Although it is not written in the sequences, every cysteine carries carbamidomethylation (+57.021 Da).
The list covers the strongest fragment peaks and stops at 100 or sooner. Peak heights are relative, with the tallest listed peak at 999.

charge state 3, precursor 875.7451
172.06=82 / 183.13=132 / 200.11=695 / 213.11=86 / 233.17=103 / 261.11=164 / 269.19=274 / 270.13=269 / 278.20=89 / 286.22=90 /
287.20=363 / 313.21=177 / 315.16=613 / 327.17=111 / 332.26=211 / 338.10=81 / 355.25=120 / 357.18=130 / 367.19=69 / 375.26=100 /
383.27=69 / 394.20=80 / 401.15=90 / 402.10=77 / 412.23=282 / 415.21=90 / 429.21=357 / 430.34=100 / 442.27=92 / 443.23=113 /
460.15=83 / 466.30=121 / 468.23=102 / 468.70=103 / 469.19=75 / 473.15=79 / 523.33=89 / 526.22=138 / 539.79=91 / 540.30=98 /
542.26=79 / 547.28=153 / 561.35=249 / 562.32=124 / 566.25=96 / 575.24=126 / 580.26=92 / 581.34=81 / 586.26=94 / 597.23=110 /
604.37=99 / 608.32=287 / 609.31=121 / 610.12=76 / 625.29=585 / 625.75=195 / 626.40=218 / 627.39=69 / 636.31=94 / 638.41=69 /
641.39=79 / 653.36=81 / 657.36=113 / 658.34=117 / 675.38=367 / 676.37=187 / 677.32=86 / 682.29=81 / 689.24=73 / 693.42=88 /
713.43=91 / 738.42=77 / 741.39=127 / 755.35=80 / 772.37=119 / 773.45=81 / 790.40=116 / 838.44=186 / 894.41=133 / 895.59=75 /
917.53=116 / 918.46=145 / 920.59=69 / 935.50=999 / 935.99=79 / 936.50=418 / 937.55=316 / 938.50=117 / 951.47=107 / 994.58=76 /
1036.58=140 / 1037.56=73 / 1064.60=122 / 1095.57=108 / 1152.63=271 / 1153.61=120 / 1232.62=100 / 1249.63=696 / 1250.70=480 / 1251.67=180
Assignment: AQLPGNCPVGPDGLPGCPYNTQAGGK
Estimated confidence: very strong
Also possible: n/a
Molecular formula: C111H173N33O37S2 | Precursor mass error: +0.9 ppm | Order not fixed by the main ion series: A1-Q2, P4-C7, P8-G10, P11-L14, P18-Y19, G24-K26
Labelled peaks:
ion	m/z
y9	935.50
y12	1249.63
b2	200.11
y12++	625.29
y12 isotope	1250.70
y7	675.38
y11	1152.63
y6	561.35
y4	332.26
y7 isotope	676.37
y8 or b8	838.44
b3	313.21
y3	261.11
y9-NH3	918.46
y18++ or b18++	894.41
b2-NH3	183.13
b7	741.39
y6 isotope	562.32
y11 isotope	1153.61
y7-NH3	658.34
y9-H2O	917.53
y5-NH3	443.23
y7-H2O	657.36
y10	1095.57
y12-NH3	1232.62
y5-H2O	442.27
a7	713.43
y5	460.15
a2	172.06
b10	994.58
b9-NH3	920.59

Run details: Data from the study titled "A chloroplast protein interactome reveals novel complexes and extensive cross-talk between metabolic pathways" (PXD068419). Taxon: Chlamydomonas reinhardtii. Experimental condition: material: cells; genotype: expressing Venus-3xFLAG-tagged chloroplast protein; treatment: anti-FLAG affinity purification; medium: TP medium, air bubbling, 150 umol photons m-2 s-1 light; extract: FLAG pull-down eluate, in-gel tryptic digest. Protease for the digest: trypsin. The measurements were made on Orbitrap Fusion Lumos. MS2 resolution: low (0.5 m/z tolerance).